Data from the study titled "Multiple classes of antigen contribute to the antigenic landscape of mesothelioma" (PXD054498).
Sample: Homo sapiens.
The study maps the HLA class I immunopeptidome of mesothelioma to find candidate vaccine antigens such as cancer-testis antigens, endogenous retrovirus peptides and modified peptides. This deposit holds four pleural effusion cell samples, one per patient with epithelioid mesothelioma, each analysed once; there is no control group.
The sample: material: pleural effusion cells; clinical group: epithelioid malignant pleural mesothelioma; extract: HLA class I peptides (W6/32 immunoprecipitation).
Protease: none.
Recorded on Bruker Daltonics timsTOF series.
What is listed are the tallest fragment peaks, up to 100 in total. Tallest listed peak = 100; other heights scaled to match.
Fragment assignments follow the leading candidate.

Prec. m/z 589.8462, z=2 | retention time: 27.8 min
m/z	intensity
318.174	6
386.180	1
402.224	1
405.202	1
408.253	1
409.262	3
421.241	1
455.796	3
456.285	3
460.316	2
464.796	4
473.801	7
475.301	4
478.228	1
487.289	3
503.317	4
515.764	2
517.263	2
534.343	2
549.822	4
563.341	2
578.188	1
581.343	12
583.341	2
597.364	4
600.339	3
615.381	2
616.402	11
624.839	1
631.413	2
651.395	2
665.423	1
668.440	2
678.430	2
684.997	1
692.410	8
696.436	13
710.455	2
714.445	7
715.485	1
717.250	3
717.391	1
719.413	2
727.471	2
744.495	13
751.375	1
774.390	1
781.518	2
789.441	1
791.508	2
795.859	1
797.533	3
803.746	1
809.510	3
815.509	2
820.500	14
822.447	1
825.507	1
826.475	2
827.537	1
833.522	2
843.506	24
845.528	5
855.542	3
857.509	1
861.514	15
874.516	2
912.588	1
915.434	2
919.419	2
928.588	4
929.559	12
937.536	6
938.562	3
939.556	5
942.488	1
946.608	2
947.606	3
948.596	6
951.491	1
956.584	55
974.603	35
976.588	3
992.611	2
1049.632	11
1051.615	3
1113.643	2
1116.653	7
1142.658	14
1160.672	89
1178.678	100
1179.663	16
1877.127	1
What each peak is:
- 1178.678: parent
- 956.584: b8-H2O
- 974.603: b8
- 843.506: b7-H2O
- 1179.663: parent 13C
- 861.514: b7
- 820.500: y6
- 696.436: b6-H2O
- 581.343: parent-NH3++
- 1049.632: y8
- 692.410: y5
- 714.445: b6
- 318.174: y2
- 948.596: y7
- 597.364: b5-H2O
- 487.289: b4
- 833.522: a7
- 615.381: b5
- 946.608: a8
Peptide: ETKKKVFLW [near certain, 99%]
Precursor mass error: -6.9 ppm
Matched intensity: 53%
Cleavages seen: 8 of 8
From protein: Shieldin complex subunit 2 (SHLD2, Q86V20)
Species: Homo sapiens
Precursor neutral mass: 1177.678 Da